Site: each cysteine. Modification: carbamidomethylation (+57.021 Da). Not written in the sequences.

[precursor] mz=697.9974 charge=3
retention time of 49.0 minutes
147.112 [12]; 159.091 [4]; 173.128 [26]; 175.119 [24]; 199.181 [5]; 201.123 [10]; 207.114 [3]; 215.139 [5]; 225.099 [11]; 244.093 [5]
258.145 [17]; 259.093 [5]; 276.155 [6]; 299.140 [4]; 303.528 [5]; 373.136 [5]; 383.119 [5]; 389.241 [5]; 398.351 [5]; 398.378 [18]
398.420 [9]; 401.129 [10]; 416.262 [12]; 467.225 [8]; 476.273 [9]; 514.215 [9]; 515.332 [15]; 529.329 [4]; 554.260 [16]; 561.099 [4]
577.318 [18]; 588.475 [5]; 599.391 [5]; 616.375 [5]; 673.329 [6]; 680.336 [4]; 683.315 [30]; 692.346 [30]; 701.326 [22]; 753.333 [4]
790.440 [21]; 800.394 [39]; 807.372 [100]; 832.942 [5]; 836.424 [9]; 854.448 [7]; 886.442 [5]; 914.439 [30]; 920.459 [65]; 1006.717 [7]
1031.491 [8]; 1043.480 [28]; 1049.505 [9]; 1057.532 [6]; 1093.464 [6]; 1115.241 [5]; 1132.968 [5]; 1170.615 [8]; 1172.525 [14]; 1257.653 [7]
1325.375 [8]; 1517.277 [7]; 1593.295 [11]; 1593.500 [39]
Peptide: SLEHSFVNEELDDTSIEK
Probability correct: 0.99
Other candidates: none in contention
Modifications: none; Formula: C89H138N22O36; Calculated monoisotopic mass: 2090.9644 Da; Precursor mass error: +2.8 ppm; Intensity explained: 63%; Cleavages seen: 15 of 17; Taxon: Schistosoma mansoni; Precursor neutral mass: 2090.970 Da; Residues the ladder does not order: S1-L2, E3-H4
Identified fragments:
147.112 [12] y1; 159.091 [4] n/a; 173.128 [26] a2; 175.119 [24] n/a; 199.181 [5] n/a; 201.123 [10] b2; 207.114 [3] n/a; 215.139 [5] n/a; 225.099 [11] internal-HS; 244.093 [5] internal-NE
258.145 [17] y2-H2O; 259.093 [5] internal-EE; 276.155 [6] y2; 299.140 [4] n/a; 303.528 [5] n/a; 373.136 [5] internal-NEE; 383.119 [5] n/a; 389.241 [5] y3; 398.351 [5] n/a; 398.378 [18] n/a
398.420 [9] n/a; 401.129 [10] n/a; 416.262 [12] n/a; 467.225 [8] b4; 476.273 [9] y4; 514.215 [9] n/a; 515.332 [15] n/a; 529.329 [4] n/a; 554.260 [16] b5; 561.099 [4] n/a
577.318 [18] y5; 588.475 [5] n/a; 599.391 [5] n/a; 616.375 [5] n/a; 673.329 [6] a6; 680.336 [4] n/a; 683.315 [30] b6-H2O; 692.346 [30] y6; 701.326 [22] b6; 753.333 [4] n/a
790.440 [21] n/a; 800.394 [39] b7; 807.372 [100] y7; 832.942 [5] n/a; 836.424 [9] n/a; 854.448 [7] n/a; 886.442 [5] a8; 914.439 [30] b8; 920.459 [65] y8; 1006.717 [7] n/a
1031.491 [8] y9-H2O; 1043.480 [28] b9; 1049.505 [9] y9; 1057.532 [6] n/a; 1093.464 [6] n/a; 1115.241 [5] n/a; 1132.968 [5] n/a; 1170.615 [8] n/a; 1172.525 [14] b10; 1257.653 [7] n/a
1325.375 [8] n/a; 1517.277 [7] n/a; 1593.295 [11] n/a; 1593.500 [39] n/a

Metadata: The analysed material came from Schistosoma mansoni. Experimental condition: material: esophageal fragment; time: adult, 45 days after mouse infection. Protease for the digest: trypsin.